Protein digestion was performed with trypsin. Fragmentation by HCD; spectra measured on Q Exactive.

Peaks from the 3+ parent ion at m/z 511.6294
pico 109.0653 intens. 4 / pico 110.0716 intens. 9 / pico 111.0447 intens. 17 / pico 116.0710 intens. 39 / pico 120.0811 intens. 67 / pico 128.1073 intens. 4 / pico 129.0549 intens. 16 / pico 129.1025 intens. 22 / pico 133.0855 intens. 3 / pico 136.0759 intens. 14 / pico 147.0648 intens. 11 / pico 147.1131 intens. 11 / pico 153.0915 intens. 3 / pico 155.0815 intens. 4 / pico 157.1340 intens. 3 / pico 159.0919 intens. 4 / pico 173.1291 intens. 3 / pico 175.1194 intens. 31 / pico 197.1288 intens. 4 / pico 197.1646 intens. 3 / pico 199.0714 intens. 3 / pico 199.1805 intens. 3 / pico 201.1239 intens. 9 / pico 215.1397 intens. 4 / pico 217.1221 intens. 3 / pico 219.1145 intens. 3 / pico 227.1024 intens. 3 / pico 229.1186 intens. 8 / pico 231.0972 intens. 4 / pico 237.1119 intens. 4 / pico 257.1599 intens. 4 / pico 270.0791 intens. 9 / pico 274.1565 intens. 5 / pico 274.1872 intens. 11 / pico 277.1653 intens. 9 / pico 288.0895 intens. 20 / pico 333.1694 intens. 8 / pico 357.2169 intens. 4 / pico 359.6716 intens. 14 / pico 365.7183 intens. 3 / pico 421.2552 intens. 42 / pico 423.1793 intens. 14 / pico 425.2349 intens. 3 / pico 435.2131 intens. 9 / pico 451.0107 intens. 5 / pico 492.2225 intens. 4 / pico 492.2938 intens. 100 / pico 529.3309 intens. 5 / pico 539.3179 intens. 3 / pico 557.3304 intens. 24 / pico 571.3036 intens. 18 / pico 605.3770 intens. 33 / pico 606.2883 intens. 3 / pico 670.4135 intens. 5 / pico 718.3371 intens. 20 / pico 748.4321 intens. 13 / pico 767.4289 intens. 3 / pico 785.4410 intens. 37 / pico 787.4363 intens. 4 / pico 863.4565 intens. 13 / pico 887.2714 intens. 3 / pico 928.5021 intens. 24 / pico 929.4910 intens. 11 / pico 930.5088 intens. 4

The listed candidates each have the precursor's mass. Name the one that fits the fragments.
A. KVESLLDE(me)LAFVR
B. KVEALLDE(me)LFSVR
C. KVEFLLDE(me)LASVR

Answer: A
b and y ions with a match: 12 for A, 3 for B and 3 for C.

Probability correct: 90%
Fragment assignments: 175.1194 [y1 +R]; 274.1872 [y2 +V]; 421.2552 [y3 +F]; 492.2938 [y4 +A]; 605.3770 [y5 +L]; 748.4321 [y6 +E(me)]; 863.4565 [y7 +D]; 357.2169 [b3 +KVE]; 557.3304 [b5 +SL]; 670.4135 [b6 +L]; 785.4410 [b7 +D]; 928.5021 [b8 +E(me)]; 257.1599 [y2-NH3]; 365.7183 [y6-H2O^2]; 539.3179 [b5-H2O]; 767.4289 [b7-H2O]; 529.3309 [a5]; 173.1291 [int(SL-CO)]; 201.1239 [int(SL)]; 219.1145 [int(AF)]; 229.1186 [int(VE)]; 120.0811 [immonium F]